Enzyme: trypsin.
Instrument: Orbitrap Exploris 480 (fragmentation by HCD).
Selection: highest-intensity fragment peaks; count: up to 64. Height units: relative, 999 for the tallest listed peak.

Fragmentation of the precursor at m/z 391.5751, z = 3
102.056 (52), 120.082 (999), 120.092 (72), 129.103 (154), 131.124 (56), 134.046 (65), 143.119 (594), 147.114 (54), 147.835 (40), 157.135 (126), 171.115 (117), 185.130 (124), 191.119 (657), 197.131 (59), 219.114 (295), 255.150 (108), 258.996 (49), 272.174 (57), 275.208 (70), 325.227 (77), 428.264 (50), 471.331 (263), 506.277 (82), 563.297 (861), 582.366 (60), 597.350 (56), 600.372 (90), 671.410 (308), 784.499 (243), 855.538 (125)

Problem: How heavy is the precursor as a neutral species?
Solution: 1171.703 Da, obtained as 3 × (m/z − 1.00728).

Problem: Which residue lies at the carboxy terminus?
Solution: That is lysine (K).

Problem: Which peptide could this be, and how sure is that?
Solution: AVFALAEPVKK (99%)

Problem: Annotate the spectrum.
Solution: y1 (147.114), y2 (275.208), y4 (471.331), y5 (600.372), y6 (671.410), y7 (784.499), y8 (855.538), y8++ (428.264), b2 (171.115), y1-H2O (129.103), y5-H2O (582.366), a2 (143.119), AL-CO internal (157.135), AL internal (185.130), FA-CO internal (191.119), PV internal (197.131), FA internal (219.114), PVK internal (325.227), E immonium (102.056), F immonium (120.082)